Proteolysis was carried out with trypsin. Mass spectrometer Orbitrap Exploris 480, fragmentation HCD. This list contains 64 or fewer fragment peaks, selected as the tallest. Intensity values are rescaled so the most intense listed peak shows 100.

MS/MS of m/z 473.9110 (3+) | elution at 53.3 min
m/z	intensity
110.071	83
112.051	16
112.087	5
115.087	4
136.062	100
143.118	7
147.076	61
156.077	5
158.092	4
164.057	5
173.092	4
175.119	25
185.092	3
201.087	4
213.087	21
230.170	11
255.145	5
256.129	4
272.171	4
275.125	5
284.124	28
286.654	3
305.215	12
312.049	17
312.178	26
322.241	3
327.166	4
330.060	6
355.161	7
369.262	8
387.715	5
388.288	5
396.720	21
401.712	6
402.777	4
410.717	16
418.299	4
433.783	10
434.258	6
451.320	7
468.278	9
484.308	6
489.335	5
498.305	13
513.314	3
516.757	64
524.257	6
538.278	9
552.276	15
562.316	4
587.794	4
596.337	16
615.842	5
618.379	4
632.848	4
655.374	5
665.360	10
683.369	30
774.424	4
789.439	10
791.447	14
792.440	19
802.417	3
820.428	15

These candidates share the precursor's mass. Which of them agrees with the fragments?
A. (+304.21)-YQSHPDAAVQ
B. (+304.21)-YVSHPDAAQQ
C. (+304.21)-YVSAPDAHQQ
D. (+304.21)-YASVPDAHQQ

Choose A, (+304.21)-YQSHPDAAVQ. For the b and y ions, the match counts are 9 for A, 3 for B, 2 for C and 2 for D.

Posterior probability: 0.99
Fragment assignments:
H immonium: 110.071
y1: 147.076
internal PDA: 284.124
intact tag: 305.215
internal PDAA: 355.161
b4-H2O²⁺: 401.712
b4²⁺: 410.717
b1: 468.278
b6²⁺: 516.757
b7²⁺: 552.276
b8²⁺: 587.794
b2: 596.337
a3: 655.374
b3-H2O: 665.360
b3: 683.369
b4-H2O: 802.417
b4: 820.428